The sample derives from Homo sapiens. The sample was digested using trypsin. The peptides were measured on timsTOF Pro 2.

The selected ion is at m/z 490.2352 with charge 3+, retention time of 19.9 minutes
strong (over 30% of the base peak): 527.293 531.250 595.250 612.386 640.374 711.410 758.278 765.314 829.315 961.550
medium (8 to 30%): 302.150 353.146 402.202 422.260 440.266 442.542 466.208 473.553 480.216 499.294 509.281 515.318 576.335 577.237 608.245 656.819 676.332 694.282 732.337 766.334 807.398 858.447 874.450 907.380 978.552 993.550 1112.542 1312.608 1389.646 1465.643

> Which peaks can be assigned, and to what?
466.208 = y4+, 595.250 = y5+, 758.278 = y6+, 829.315 = y7+, 1312.608 = y12+, 440.266 = b4+, 527.293 = b5+, 640.374 = b6+, 711.410 = b7+, 874.450 = b8+, 302.150 = y3-NH3+, 531.250 = y5-CH4SO+, 577.237 = y5-H2O+, 694.282 = y6-CH4SO+, 765.314 = y7-CH4SO+, 509.281 = b5-H2O+, 612.386 = a6+

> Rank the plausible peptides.
* RPVSSIAM[+31.9898]EM[+15.9949]SGR 0.90

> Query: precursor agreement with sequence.
Calc. m/z 490.2343, error +1.9 ppm.